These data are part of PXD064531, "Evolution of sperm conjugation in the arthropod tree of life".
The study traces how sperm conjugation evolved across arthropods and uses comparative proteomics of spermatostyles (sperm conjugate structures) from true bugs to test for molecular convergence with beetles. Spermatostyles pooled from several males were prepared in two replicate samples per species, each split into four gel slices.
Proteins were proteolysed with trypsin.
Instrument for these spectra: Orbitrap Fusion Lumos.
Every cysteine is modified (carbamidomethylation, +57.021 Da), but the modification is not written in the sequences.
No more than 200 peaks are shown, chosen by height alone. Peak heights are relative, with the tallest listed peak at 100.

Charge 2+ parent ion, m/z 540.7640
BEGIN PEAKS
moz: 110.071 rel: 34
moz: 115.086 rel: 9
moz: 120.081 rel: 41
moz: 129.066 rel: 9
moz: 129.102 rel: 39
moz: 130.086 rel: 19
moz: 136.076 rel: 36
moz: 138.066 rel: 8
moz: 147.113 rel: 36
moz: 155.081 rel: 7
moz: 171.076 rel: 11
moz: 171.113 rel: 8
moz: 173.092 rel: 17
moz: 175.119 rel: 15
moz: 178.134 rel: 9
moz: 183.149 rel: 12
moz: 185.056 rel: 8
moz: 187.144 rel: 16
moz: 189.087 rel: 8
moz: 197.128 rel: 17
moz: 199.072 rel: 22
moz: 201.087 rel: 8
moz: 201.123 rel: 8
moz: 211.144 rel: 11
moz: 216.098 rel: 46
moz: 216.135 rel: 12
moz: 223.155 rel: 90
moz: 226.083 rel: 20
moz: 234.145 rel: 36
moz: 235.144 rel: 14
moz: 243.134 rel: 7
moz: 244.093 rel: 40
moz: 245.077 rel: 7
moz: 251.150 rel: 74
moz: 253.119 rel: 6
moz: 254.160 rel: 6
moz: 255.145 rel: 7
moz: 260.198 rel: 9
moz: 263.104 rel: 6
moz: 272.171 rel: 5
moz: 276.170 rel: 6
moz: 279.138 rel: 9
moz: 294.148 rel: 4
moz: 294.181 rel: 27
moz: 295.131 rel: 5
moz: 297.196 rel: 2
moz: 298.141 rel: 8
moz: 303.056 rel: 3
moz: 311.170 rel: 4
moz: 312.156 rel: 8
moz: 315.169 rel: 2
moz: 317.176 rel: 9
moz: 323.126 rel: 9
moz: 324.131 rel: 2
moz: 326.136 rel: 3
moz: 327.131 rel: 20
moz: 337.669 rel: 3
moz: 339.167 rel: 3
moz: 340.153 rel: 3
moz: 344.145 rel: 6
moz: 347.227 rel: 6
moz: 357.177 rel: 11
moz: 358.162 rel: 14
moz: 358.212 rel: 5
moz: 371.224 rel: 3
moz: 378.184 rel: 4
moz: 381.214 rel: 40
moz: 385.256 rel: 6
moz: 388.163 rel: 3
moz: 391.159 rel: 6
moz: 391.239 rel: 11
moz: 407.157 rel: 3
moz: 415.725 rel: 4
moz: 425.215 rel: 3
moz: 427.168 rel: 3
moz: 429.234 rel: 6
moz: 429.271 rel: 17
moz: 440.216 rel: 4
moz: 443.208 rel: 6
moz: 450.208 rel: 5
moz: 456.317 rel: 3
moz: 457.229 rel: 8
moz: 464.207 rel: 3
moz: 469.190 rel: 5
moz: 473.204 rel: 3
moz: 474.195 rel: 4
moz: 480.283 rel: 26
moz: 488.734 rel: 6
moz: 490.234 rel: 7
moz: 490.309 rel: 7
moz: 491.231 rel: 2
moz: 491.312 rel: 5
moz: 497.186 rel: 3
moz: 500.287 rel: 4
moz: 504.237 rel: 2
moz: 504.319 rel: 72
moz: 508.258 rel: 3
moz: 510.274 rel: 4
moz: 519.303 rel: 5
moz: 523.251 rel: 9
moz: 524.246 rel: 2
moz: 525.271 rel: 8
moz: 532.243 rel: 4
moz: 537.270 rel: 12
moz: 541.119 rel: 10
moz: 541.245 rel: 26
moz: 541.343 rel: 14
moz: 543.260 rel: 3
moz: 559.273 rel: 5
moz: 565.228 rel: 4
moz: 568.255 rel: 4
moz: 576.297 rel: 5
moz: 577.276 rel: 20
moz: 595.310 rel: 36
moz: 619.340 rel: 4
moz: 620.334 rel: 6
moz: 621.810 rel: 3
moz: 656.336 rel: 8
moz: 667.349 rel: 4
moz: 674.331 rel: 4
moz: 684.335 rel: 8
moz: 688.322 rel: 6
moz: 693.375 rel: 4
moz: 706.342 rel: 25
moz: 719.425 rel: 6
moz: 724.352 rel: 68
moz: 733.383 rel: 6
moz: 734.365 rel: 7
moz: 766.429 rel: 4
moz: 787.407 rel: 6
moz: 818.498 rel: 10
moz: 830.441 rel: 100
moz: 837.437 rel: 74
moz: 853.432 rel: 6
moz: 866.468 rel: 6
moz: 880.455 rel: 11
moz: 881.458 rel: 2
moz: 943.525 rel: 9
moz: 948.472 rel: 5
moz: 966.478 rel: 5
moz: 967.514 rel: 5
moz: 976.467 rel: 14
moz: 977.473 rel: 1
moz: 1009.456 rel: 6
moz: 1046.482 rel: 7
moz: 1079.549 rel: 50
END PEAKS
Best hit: NELEDVFSK [high]
Modifications: none
Precursor mass error: -0.1 ppm
Bonds covered: 8 of 8
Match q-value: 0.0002
Peak assignments:
- 837.437: y7
- 724.352: y6
- 216.098: a2
- 120.081: imm(F)
- 244.093: b2
- 381.214: y3
- 129.102: y1-H2O
- 595.310: y5
- 147.113: y1
- 234.145: y2
- 480.283: y4
- 706.342: y6-H2O
- 226.083: b2-H2O
- 130.086: y1-NH3
- 358.162: internal LED
- 216.135: y2-H2O
- 357.177: b3
- 457.229: internal LEDV
- 344.145: internal EDV
- 469.190: b4-NH3
- 948.472: y8-H2O
- 966.478: y8
- 340.153: b3-NH3
- 326.136: internal EDV-H2O
- 339.167: b3-H2O
Probably mixed in: HLPNDPLFK (2+, m/z 540.80): b2 251.150, y2 294.181, y4 504.319, b5 577.276, b6 674.331, b7 787.407, y7 830.441, y8 943.525